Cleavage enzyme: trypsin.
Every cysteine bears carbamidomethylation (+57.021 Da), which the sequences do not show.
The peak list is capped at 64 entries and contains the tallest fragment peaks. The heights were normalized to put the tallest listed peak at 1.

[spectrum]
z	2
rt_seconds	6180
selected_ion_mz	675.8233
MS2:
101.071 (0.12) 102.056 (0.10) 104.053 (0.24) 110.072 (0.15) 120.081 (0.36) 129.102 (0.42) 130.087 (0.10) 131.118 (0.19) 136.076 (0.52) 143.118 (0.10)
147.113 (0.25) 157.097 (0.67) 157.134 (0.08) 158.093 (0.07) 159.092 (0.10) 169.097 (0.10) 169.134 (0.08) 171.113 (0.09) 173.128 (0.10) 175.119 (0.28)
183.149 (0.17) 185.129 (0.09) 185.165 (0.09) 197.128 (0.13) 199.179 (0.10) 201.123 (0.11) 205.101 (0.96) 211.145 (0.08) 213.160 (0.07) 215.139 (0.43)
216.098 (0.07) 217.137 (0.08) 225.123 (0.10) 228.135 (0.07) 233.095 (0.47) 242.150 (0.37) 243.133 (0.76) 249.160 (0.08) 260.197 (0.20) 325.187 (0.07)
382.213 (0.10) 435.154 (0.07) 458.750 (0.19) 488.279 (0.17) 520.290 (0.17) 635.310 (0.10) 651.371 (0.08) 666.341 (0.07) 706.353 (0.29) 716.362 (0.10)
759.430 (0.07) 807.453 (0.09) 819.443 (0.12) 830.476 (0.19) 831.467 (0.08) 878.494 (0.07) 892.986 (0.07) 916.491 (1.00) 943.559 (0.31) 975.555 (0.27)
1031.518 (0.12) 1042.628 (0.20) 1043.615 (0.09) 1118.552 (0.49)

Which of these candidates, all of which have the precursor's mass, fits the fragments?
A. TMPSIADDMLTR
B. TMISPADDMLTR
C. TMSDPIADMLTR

Best fit: C
A count of matched b and y ions gives 5 for A, 5 for B and 10 for C.

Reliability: very strong, 99%
Explained peaks:
104.053  imm(M)
158.093  y1-NH3
175.119  y1
205.101  a2
233.095  b2
435.154  b4
458.750  y8^2
520.290  y4
706.353  y6
819.443  y7
916.491  y8
1031.518  y9
1118.552  y10